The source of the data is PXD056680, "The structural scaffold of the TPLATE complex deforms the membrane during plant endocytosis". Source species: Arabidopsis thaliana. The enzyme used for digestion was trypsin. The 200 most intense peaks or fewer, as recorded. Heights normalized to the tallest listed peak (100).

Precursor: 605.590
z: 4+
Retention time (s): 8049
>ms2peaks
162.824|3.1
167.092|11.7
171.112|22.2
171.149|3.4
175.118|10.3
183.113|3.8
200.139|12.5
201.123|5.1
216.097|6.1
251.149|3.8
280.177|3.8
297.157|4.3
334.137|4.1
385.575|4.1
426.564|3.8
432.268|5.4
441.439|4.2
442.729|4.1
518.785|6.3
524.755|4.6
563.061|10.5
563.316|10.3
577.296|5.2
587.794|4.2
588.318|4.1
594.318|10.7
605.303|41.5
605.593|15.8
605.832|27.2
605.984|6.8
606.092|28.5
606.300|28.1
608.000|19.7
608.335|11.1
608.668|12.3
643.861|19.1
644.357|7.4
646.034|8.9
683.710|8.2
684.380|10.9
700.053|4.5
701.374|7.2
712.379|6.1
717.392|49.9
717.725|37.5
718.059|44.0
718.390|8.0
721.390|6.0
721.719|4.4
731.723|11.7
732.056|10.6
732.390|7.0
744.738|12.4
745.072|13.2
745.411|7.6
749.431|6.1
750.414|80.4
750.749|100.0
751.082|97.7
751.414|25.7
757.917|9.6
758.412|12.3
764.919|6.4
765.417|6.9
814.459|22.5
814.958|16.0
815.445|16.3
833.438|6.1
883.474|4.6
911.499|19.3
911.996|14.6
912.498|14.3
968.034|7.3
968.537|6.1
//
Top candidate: AVVTNLH(+57.02)LLDLHMQVSLFRR
Conf.: fairly high, 90%
Modifications: carbamidomethylation on H7
Molecular formula: C108H179N33O28S
Monoisotopic mass: 2418.3318 Da
Share of listed intensity explained: 66%
Bond coverage: 11 of 19
Residues whose order the peaks leave open: A1-V2, L11-H12, Q14-R19
Marked peaks: 175.118: y1; 518.785: y8^2; 643.861: y10^2; 701.374: y11^2; 814.459: y13^2; 911.499: y14^2; 608.000: y14^3; 968.034: y15^2; 683.710: y16^3; 717.392: y17^3; 750.414: y18^3; 563.061: y18^4; 171.112: b2; 757.917: b13^2; 605.593: precursor^4; 183.113: internal VT-18; 201.123: internal VT; 216.097: internal TN; 251.149: internal LH; 563.316: y18^4 M+1; 608.335: y14^3 M+1; 608.668: y14^3 M+2; 644.357: y10^2 M+1; 717.725: y17^3 M+1; 718.059: y17^3 M+2; 718.390: y17^3 M+3; 750.749: y18^3 M+1; 751.082: y18^3 M+2; 751.414: y18^3 M+3; 758.412: b13^2 M+1; 814.958: y13^2 M+1; 911.996: y14^2 M+1; 912.498: y14^2 M+2; 968.537: y15^2 M+1